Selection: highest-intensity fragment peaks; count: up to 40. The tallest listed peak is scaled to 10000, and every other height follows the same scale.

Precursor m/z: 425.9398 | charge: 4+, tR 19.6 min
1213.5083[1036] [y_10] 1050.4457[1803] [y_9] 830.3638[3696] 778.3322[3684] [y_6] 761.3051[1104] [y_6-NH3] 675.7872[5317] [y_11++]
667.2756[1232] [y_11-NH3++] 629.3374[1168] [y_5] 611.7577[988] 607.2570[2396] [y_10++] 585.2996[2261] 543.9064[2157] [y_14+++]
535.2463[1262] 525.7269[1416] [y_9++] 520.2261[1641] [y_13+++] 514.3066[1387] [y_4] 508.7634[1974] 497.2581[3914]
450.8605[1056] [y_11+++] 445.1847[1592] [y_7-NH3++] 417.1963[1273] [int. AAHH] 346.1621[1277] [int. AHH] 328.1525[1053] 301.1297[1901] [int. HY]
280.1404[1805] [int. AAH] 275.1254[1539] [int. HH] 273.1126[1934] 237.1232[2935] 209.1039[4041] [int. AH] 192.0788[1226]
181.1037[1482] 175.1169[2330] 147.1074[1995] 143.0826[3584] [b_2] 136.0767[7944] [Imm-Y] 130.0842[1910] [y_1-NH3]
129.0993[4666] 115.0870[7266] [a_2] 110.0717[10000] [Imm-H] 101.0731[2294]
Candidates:
* AAAHHYGSQC(mmts)DRPNK (very strong)
PTMs: methylthio (MMTS) blocking on C10; Calculated mass: 1699.7307 Da; Matched intensity: 67%; Cleavages seen: 8 of 14; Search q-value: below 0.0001; Protein match: NADH dehydrogenase [ubiquinone] 1 alpha subcomplex subunit 8 (NDUFA8, A0A8V1ADS5); Protein positions: 27-41; Protein's organism: Gallus gallus; Measured neutral mass: 1699.730 Da; Stretches of unproven order: A3-H4, G7-Q9, R12-K15

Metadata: The biological material was derived from Gallus gallus. The sample: strain: specific-pathogen-free White Leghorn; material: spleen; time: 4 days post-infection. Protease for the digest: trypsin. The mass spectrometer used for acquisition was Q Exactive.